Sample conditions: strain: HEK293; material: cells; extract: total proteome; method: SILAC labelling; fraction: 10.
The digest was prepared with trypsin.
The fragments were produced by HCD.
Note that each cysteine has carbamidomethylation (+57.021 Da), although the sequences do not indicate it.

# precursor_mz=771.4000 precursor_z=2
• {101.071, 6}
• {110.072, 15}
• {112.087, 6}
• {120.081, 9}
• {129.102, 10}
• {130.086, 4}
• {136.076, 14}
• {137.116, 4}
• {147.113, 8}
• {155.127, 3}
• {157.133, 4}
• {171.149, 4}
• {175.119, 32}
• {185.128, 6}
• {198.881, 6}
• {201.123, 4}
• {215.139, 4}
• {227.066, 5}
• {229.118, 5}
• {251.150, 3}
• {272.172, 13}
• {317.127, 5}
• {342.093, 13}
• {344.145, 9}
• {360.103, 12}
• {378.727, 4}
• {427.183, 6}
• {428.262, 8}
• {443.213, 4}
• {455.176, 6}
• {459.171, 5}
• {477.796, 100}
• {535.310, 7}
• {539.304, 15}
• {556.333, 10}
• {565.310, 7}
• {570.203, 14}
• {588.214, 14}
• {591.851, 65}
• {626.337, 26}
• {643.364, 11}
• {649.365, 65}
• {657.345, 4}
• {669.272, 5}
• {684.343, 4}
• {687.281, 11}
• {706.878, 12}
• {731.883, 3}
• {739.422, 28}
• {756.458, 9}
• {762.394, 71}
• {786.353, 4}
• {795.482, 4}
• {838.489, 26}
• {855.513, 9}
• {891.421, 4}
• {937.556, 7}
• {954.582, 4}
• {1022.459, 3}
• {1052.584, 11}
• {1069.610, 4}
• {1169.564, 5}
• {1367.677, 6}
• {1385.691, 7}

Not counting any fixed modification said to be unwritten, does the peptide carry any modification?
Negative.

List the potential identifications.
EDDLDVVLSPQRR - 99%

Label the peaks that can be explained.
101.071 immonium Q
112.087 immonium R-NH3
175.119 y_1
201.123 int. LS
227.066 b_2-H2O
229.118 int. DL
342.093 b_3-H2O
344.145 int. DDL
360.103 b_3
378.727 y_6^2
428.262 y_7^2
443.213 int. DLDV
455.176 b_4-H2O
459.171 int. DDLD
477.796 y_8^2
535.310 y_9^2
539.304 y_4-NH3
556.333 y_4
570.203 b_5-H2O
588.214 b_5
591.851 y_10^2
626.337 y_5-NH3
643.364 y_5
649.365 y_11^2
669.272 b_6-H2O
684.343 b_12^2
687.281 b_6
706.878 y_12^2
739.422 y_6-NH3
762.394 prec-H2O^2
786.353 b_7
838.489 y_7-NH3
855.513 y_7
937.556 y_8-NH3
954.582 y_8
1052.584 y_9-NH3
1069.610 y_9
1367.677 b_12